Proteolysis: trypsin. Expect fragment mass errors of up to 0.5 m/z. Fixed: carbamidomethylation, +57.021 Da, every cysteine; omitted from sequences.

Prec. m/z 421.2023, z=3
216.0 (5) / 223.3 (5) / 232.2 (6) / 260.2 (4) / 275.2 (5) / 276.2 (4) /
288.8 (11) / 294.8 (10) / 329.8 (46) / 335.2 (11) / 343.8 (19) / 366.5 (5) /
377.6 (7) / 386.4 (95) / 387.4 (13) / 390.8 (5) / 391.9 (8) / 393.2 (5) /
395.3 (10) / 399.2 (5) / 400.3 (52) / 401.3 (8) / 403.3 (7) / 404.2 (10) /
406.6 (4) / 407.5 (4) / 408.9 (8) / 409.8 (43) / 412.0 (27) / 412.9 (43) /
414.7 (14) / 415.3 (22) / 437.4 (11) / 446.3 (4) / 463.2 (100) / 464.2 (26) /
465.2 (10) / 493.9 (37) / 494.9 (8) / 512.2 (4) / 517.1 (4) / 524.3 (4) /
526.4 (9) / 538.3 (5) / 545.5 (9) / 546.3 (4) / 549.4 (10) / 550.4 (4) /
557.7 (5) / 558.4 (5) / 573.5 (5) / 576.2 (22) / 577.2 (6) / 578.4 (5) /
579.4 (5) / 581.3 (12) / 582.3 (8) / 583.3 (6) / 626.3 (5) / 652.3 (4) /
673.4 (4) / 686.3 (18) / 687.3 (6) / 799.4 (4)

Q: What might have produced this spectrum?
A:
1) FQHCLIQCR (confidence 99%)

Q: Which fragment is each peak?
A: 288.8 -> y4^2+ | 329.8 -> y7^3+ | 335.2 -> y2 | 343.8 -> b5^2+ | 400.3 -> b6^2+ | 415.3 -> prec-18^3+ | 463.2 -> y3 | 493.9 -> y7^2+ | 576.2 -> y4 | 577.2 -> y4 isotope | 686.3 -> b5 | 687.3 -> b5 isotope | 799.4 -> b6

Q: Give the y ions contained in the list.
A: y2, y3, y4 and y7.